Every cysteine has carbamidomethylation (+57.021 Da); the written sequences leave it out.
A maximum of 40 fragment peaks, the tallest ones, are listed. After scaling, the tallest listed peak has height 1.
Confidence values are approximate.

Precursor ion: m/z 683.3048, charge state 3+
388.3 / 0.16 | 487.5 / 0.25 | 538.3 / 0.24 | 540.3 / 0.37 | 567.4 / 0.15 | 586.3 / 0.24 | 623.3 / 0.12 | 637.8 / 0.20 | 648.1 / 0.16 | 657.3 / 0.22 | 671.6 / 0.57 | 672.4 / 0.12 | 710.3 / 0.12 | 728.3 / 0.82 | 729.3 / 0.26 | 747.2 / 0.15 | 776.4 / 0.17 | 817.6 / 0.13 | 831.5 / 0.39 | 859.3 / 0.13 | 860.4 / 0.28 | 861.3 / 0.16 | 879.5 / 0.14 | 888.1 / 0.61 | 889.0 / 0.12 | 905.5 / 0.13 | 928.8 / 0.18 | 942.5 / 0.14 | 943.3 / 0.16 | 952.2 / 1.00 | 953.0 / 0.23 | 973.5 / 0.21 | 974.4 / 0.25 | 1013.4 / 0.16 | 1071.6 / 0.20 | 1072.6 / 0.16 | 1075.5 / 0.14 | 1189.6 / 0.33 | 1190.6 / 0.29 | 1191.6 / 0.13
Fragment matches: 540.3 is y4, 728.3 is y6 +GM, 859.3 is y7 +M, 974.4 is y8 +D, 1075.5 is y9 +T, 943.3 is y16(2+), 747.2 is b6, 860.4 is b7 +L, 973.5 is b8 +L, 487.5 is b8(2+), 1189.6 is b10 +TD, 861.3 is b7 13C, 1190.6 is b10 13C
Hits: {"YPEDIELLTDMGMDSYR": "99%"}
Chemical formula: C88H134N20O32S2 | Explained intensity: 35% | Bonds covered: 8 of 16 | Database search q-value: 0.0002 | Neutral mass: 2046.893 Da | Stretches of unproven order: P2-E6, G12-M13, D14-R17

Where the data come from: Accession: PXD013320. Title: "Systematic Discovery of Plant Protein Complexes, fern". Source species: Ceratopteris richardii. Frozen fronds powdered, extracted in Tris/NaCl/NP40 buffer, fractionated by SEC (BioSep SEC-s4000), SP3 bead digestion with trypsin, C18 desalting, Orbitrap Fusion data-dependent CID, 75 min gradient. Sample details: run type: fraction series; material: frond extract; extract: native extract, size exclusion chromatography. Proteins were proteolysed with trypsin. Instrument = Orbitrap Fusion. The fragment scans are low resolution (about ±0.5 m/z).